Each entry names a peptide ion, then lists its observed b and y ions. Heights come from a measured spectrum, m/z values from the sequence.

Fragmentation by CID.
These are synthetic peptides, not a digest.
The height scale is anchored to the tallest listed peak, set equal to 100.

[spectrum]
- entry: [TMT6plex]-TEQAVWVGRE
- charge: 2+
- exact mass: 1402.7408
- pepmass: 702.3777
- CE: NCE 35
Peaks
304.162|3 "y2"
331.218|11 "b1"
361.183|9 "y3"
408.722|1 "y7^2"
460.251|46 "y4"
537.272|3 "y9^2"
588.319|20 "b3"
628.851|100 "b9^2"
646.331|34 "y5"
659.356|39 "b4"
745.399|16 "y6"
758.425|70 "b5"
816.436|17 "y7"
944.495|80 "y8"
1043.572|26 "b7"
1073.537|23 "y9"
1100.594|7 "b8"

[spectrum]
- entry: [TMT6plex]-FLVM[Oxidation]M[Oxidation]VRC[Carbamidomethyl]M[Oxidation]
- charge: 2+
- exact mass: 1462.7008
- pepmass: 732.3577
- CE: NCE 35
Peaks
326.084|3 "y2"
377.239|15 "b1"
438.166|2 "y6^2"
482.185|8 "y3"
490.323|18 "b2"
569.819|10 "b7^2"
581.253|5 "y4"
589.391|22 "b3"
649.835|100 "b8^2"
736.427|2 "b4"
875.324|8 "y6"
883.462|5 "b5"
974.393|10 "y7"
982.530|10 "b6"
1087.477|10 "y8"
1298.662|3 "b8"

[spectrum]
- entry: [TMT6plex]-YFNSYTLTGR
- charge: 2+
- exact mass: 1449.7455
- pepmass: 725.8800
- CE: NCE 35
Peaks
232.140|3 "y2"
333.188|6 "y3"
393.234|37 "b1"
446.272|6 "y4"
529.767|4 "y9^2"
540.302|21 "b2"
547.320|10 "y5"
654.345|30 "b3"
710.383|15 "y6"
741.377|24 "b4"
797.415|28 "y7"
904.440|35 "b5"
911.458|44 "y8"
1005.488|52 "b6"
1058.526|100 "y9"
1118.572|36 "b7"
1219.620|23 "b8"
1276.641|18 "b9"

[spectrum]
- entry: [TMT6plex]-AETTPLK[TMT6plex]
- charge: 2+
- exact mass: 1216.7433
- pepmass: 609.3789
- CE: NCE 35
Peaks
301.207|20 "b1"
344.234|2 "y4^2"
376.276|48 "y1"
430.250|41 "b2"
459.279|2 "y6^2"
489.360|4 "y2"
531.298|32 "b3"
586.413|100 "y3"
632.345|39 "b4"
687.460|23 "y4"
729.398|3 "b5"
788.508|41 "y5"
842.482|20 "b6"
917.551|22 "y6"

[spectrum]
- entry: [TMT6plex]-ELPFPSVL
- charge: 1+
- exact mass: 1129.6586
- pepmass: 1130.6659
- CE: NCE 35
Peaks
359.213|18 "b1"
415.255|12 "y4"
472.297|55 "b2"
562.324|2 "y5"
569.350|12 "b3"
659.376|27 "y6"
716.418|100 "b4"
772.460|21 "y7"
813.471|4 "b5"
900.503|27 "b6"
999.571|96 "b7"

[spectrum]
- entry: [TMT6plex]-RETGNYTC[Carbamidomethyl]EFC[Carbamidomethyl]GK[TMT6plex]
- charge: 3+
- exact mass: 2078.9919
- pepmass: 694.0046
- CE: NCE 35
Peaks
258.161|1 "b2^2"
297.168|2 "y3^2"
308.684|2 "b3^2"
376.276|8 "y1"
386.271|1 "b1"
394.217|4 "b5^2"
433.297|28 "y2"
475.748|5 "b6^2"
515.314|19 "b2"
526.272|11 "b7^2"
565.762|1 "y7^2"
593.328|41 "y3"
606.287|21 "b8^2"
616.362|1 "b3"
647.294|3 "y8^2"
670.809|66 "b9^2"
673.383|100 "b4"
740.396|31 "y4"
744.343|28 "b10^2"
783.350|2 "y11^2"
787.426|5 "b5"
824.358|21 "b11^2"
847.871|1 "y12^2"
852.869|7 "b12^2"
869.439|14 "y5"
950.489|5 "b6"
1029.469|9 "y6"
1130.517|2 "y7"
1211.568|2 "b8"
1340.610|2 "b9"
1487.679|1 "b10"

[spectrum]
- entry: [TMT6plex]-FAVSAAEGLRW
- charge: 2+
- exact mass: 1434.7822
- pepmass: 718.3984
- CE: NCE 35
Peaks
361.198|6 "y2"
377.239|27 "b1"
448.276|42 "b2"
474.282|6 "y3"
530.283|3 "y10^2"
531.304|67 "y4"
547.344|36 "b3"
616.353|100 "b10^2"
634.376|21 "b4"
660.346|15 "y5"
705.413|27 "b5"
731.383|9 "y6"
776.450|33 "b6"
802.421|15 "y7"
889.453|45 "y8"
905.493|61 "b7"
962.514|24 "b8"
988.521|27 "y9"
1059.558|42 "y10"
1075.599|15 "b9"

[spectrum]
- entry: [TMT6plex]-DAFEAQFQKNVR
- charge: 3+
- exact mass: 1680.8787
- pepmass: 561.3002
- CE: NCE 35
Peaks
175.119|21 "y1"
258.666|3 "y4^2"
274.187|17 "y2"
345.197|17 "b1"
388.230|45 "y3"
396.230|31 "y6^2"
416.234|24 "b2"
460.259|14 "y7^2"
495.778|79 "y8^2"
516.325|55 "y4"
633.833|3 "y10^2"
644.384|55 "y5"
647.835|34 "b9^2"
669.352|3 "y11^2"
692.345|100 "b4"
704.857|24 "b10^2"
754.391|90 "b11^2"
763.382|83 "b5"
791.452|62 "y6"
891.441|38 "b6"
919.511|14 "y7"
1038.509|7 "b7"
1166.568|7 "b8"

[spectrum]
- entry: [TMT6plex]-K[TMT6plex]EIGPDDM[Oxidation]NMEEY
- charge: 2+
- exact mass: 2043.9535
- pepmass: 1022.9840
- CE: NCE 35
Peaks
549.832|35 "b6^2"
587.428|15 "b1"
607.345|65 "b7^2"
716.471|25 "b2"
737.884|20 "b9^2"
803.404|35 "b10^2"
829.555|35 "b3"
832.285|5 "y6"
867.926|80 "b11^2"
886.576|25 "b4"
932.447|100 "b12^2"
947.312|5 "y7"
1098.656|50 "b6"
1159.392|5 "y9"
1213.683|50 "b7"
1216.413|10 "y10"

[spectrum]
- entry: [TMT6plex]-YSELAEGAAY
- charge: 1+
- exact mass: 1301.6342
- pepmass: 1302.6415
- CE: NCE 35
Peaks
393.234|3 "b1"
480.266|4 "b2"
581.257|4 "y6"
609.308|24 "b3"
694.341|4 "y7"
722.392|30 "b4"
793.429|39 "b5"
922.472|68 "b6"
979.493|47 "b7"
1050.531|100 "b8"
1121.568|93 "b9"